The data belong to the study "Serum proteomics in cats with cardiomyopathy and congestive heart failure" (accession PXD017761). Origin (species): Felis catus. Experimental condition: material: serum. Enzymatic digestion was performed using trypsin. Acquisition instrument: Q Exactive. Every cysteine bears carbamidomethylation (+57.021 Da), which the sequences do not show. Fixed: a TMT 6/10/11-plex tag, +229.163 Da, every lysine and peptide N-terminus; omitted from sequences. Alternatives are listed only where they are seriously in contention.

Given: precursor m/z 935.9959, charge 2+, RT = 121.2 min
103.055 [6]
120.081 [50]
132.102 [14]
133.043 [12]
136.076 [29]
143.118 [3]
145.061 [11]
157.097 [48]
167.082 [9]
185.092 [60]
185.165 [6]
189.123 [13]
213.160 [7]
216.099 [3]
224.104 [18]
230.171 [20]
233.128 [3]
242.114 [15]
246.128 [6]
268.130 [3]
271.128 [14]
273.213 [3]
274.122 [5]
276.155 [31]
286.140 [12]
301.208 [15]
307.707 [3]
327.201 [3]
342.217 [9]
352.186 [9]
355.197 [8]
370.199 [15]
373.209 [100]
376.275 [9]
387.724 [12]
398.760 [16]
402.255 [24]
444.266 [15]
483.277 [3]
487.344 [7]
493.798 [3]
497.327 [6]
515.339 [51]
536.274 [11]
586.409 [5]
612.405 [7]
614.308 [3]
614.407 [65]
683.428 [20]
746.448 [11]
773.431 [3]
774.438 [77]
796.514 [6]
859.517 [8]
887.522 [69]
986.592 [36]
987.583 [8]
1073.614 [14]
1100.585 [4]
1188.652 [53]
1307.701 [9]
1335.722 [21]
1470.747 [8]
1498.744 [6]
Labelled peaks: y_1 +L = 132.102; y_2 +G = 189.123; y_3 +S = 276.155; y_4 +P = 373.209; y_5 +Y = 536.274; b_1 +A = 301.208; b_2 +T = 402.255; b_3 +L = 515.339; b_4 +V = 614.407; b_5 +C = 774.438; b_6 +L = 887.522; b_7 +V = 986.592; b_8 +S = 1073.614; b_9 +D = 1188.652; b_10 +F = 1335.722; y_4-H2O = 355.197; b_3-H2O = 497.327; a_1 = 273.213; a_3 = 487.344; a_4 = 586.409; a_5 = 746.448; int(SG) = 145.061; int(PS-CO) = 157.097; int(PS-H2O) = 167.082; int(PS) = 185.092; int(LV-CO) = 185.165; int(LV) = 213.160; int(PSG-H2O) = 224.104; int(PSG) = 242.114; int(CL-CO) = 246.128; int(CL) = 274.122; imm. F = 120.081; imm. C(cam) = 133.043; imm. Y = 136.076; whole tag = 230.171
Putative peptide: ATLVCLVSDFYPSGL
Confidence: very strong, 99%
PTMs: only the fixed ones; Calculated monoisotopic mass: 1869.9749 Da; Bonds covered: 14 of 14; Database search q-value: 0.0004; Observed mass: 1869.977 Da; Order not fixed by the main ion series: none